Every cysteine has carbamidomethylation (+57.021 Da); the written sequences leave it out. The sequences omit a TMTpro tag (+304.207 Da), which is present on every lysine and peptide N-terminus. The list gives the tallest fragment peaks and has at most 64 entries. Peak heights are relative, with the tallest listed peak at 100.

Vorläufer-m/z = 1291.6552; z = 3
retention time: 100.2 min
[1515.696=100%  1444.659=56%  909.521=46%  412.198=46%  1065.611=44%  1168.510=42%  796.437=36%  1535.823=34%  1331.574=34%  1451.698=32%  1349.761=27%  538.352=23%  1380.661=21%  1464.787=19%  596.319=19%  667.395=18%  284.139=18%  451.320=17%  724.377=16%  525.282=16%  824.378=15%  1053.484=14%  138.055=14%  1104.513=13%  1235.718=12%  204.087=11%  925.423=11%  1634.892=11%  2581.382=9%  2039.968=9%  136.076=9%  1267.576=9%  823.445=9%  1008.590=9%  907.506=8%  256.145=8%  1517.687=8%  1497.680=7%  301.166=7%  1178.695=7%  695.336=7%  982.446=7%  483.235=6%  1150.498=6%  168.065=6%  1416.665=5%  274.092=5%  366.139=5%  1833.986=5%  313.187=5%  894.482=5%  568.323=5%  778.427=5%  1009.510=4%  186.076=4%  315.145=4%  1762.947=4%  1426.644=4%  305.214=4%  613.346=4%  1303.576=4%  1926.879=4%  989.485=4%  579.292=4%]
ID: M[+15.9949]NEETGADYLAPWQLAQVADGGGLGVIEESK
Probability correct: 99%
Precursor error: +0.1 ppm | Explained intensity: 89% | Measured neutral mass: 3871.944 Da | Order not fixed by the main ion series: M1-E3, P12-Q14
Annotated peaks: {"451.320": "y1", "538.352": "y2", "667.395": "y3", "796.437": "y4", "909.521": "y5", "1008.590": "y6", "1065.611": "y7", "1178.695": "y8", "1235.718": "y9", "1349.761": "y11", "1464.787": "y12", "1535.823": "y13", "1634.892": "y14", "1762.947": "y15", "1833.986": "y16", "695.336": "b3", "824.378": "b4", "925.423": "b5", "982.446": "b6", "1053.484": "b7", "1168.510": "b8", "1331.574": "b9", "1444.659": "b10", "1515.696": "b11", "1926.879": "b14", "2039.968": "b15", "778.427": "y4-H2O", "724.377": "y12-NH3 2+", "989.485": "b7-CH4SO", "1104.513": "b8-CH4SO", "1150.498": "b8-H2O", "1267.576": "b9-CH4SO", "1380.661": "b10-CH4SO", "1426.644": "b10-H2O", "1451.698": "b11-CH4SO", "1497.680": "b11-H2O", "1303.576": "a9", "1416.665": "a10", "256.145": "PW-CO internal", "284.139": "PW internal", "313.187": "QLA internal", "315.145": "WQ internal", "412.198": "PWQ internal", "483.235": "APWQ internal", "525.282": "PWQL internal", "596.319": "PWQLA internal", "136.076": "Y immonium", "305.214": "cleaved tag"}

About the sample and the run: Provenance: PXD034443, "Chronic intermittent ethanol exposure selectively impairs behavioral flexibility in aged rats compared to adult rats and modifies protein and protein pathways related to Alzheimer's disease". Species: Rattus norvegicus. Conditions of this sample: material: hippocampus; time: young adult (8 weeks old at start); tmt mix: ethanol gavage and water gavage rats; fraction: 19. The sample was digested using trypsin. Tandem mass spectra were obtained on Q Exactive HF.